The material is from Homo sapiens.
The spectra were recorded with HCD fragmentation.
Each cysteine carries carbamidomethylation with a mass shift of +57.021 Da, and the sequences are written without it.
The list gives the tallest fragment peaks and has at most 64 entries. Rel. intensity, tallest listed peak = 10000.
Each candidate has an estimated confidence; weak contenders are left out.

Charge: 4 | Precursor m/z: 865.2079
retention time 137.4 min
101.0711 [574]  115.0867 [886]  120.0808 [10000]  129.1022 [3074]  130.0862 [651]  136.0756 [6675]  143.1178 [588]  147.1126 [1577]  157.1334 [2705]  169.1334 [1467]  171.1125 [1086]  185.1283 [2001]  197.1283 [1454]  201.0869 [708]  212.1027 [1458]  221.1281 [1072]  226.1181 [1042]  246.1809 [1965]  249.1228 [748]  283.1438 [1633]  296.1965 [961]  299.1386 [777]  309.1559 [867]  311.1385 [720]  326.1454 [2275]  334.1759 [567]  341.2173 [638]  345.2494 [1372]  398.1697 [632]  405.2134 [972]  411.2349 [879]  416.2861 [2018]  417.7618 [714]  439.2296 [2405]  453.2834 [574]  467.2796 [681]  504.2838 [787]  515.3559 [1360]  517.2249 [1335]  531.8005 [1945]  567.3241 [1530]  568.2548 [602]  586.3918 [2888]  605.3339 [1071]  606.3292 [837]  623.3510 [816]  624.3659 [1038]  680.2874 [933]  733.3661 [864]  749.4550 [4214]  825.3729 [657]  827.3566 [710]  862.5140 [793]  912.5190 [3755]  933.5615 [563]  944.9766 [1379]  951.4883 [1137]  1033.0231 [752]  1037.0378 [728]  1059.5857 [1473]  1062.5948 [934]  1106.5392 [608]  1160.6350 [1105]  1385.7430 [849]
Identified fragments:
- y1, 147.1126
- y2, 246.1809
- y3, 345.2494
- y4, 416.2861
- y5, 515.3559
- y6, 586.3918
- y7, 749.4550
- y8, 912.5190
- y9, 1059.5857
- y10, 1160.6350
- y12, 1385.7430
- y17²⁺, 951.4883
- y18²⁺, 1033.0231
- b2, 185.1283
- b6, 623.3510
- b19²⁺, 1037.0378
- y1-H2O, 129.1022
- y1-NH3, 130.0862
- b6-H2O, 605.3339
- b6-NH3, 606.3292
- a2, 157.1334
- int VA-CO, 143.1178
- int PV-CO, 169.1334
- int VA, 171.1125
- int PV, 197.1283
- int AE, 201.0869
- int PN, 212.1027
- int TF-CO, 221.1281
- int PQ, 226.1181
- int TF, 249.1228
- int FY-CO, 283.1438
- int PVV, 296.1965
- int FY, 311.1385
- int PNN, 326.1454
- int YAV, 334.1759
- int AVAV, 341.2173
- int YYA, 398.1697
- int YAVA, 405.2134
- int PNNL, 439.2296
- int NLKP, 453.2834
- int PNNLK, 567.3241
- Imm-Q, 101.0711
- Imm-F, 120.0808
- Imm-Y, 136.0756
Potential peptides:
#1 LAPNNLKPVVAEFYGSKEDPQTFYYAVAVVK (confidence 99%)
PTMs: none
Calculated monoisotopic mass: 3456.7969 Da
Error: +1.6 ppm
Matched intensity: 81%
Backbone bonds with an ion: 15 of 30
Residues whose order the peaks leave open: L1-A2, P3-L6, K7-F13, G15-D19, P20-Q21